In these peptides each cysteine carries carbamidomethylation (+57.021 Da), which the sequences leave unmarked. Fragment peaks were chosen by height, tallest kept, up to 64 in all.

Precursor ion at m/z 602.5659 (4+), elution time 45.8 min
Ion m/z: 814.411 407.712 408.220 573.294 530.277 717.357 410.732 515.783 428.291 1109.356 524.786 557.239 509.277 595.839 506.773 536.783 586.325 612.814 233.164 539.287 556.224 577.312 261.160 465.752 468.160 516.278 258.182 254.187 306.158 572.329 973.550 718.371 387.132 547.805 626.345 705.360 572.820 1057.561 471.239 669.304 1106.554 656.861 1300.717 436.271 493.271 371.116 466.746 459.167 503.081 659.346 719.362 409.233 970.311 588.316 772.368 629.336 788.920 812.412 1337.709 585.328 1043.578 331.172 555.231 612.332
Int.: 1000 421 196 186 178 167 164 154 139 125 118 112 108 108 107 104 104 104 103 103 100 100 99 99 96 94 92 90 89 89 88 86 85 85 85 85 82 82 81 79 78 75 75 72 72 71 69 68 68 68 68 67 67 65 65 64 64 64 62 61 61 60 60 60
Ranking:
1. ESKKEDLVFIFWAPECAPLK	60%
Precursor neutral mass: 2406.234 Da
Peaks accounted for: internal PEC (387.132); y7 2+ (407.712); y4 (428.291); b9-NH3 2+ (530.277); b10-H2O 2+ (586.325); y5 (588.316); y6 (717.357); b7-H2O (812.412); y7 (814.411)

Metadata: The sample analysed here came from Ovis aries. Peptides were produced with trypsin as the protease. The experiment used timsTOF Pro as its mass spectrometer.